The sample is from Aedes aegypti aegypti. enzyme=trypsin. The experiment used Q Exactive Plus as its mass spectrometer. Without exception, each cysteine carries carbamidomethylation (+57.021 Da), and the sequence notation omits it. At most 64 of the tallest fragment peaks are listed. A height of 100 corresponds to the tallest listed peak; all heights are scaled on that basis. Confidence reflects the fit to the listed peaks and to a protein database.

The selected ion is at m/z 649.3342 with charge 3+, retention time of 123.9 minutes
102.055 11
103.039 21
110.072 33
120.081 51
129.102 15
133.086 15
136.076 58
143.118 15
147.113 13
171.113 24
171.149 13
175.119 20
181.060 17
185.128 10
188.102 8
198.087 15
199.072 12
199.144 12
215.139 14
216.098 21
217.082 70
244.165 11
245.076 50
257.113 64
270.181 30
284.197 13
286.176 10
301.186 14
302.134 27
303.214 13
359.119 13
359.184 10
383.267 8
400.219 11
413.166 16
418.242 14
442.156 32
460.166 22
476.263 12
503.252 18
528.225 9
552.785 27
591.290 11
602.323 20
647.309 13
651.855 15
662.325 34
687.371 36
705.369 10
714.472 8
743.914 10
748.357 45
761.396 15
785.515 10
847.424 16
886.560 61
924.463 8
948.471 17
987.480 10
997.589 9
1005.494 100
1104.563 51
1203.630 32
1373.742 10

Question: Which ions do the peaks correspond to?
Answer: 147.113 (y(1)), 303.214 (y(2)), 418.242 (y(3)), 647.309 (y(5)), 748.357 (y(6)), 847.424 (y(7)), 948.471 (y(8)), 1005.494 (y(9)), 503.252 (y(9)++), 1104.563 (y(10)), 552.785 (y(10)++), 1203.630 (y(11)), 602.323 (y(11)++), 651.855 (y(12)++), 1373.742 (y(13)), 687.371 (y(13)++), 743.914 (y(14)++), 245.076 (b(2)), 359.119 (b(3)), 460.166 (b(4)), 129.102 (y(1)-H2O), 987.480 (y(9)-H2O), 442.156 (b(4)-H2O), 924.463 (b(9)-NH3), 217.082 (a(2)), 143.118 (int(AV-CO)), 171.113 (int(AV)), 171.149 (int(VV-CO)), 185.128 (int(IA)), 188.102 (int(NT-CO)), 198.087 (int(NT-H2O)), 199.144 (int(VV)), 215.139 (int(TI)), 216.098 (int(NT)), 270.181 (int(AVV)), 284.197 (int(IAV)), 286.176 (int(TIA)), 383.267 (int(IAVV)), 400.219 (int(NTIA)), 102.055 (imm E)

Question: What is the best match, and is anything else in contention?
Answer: DENTIAVVVGTVTNDDRK
ID confidence: 99%
Next best: -

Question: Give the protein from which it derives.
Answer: Large ribosomal subunit protein eL18 (RpL18, Q1HR62), residues 76 to 93.

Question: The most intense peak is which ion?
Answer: m/z 1005.494 represents y(9), namely the last 9 residues (GTVTNDDRK), charge 1+.